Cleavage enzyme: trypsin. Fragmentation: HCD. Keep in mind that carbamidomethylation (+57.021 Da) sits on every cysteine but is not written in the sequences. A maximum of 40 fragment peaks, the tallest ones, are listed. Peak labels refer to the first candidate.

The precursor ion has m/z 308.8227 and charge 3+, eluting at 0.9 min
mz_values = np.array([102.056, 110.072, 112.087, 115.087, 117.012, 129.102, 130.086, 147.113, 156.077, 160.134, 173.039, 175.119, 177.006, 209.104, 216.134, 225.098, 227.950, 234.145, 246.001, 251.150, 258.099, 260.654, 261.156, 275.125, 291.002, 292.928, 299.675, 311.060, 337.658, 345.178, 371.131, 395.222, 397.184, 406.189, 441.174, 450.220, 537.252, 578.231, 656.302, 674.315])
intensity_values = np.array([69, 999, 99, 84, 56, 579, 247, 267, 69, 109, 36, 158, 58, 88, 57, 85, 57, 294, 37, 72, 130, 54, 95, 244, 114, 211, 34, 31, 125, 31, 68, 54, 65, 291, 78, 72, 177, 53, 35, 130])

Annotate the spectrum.
147.113 y(1); 234.145 y(2); 450.220 y(4); 537.252 y(5); 674.315 y(6); 337.658 y(6)(2+); 406.189 y(7)(2+); 251.150 b(2); 129.102 y(1)-18; 130.086 y(1)-17; 216.134 y(2)-18; 345.178 y(3)-18; 656.302 y(6)-18; 397.184 y(7)-18(2+); 225.098 int. HS; 275.125 int. HH; 441.174 int. HSSE; 102.056 imm(E); 110.072 imm(H)

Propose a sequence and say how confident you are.
- IHHSSESK [0.99]

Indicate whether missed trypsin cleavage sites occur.
Zero.

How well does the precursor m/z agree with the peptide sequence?
m/z calculated: 308.8226. Resulting error: +0.2 ppm.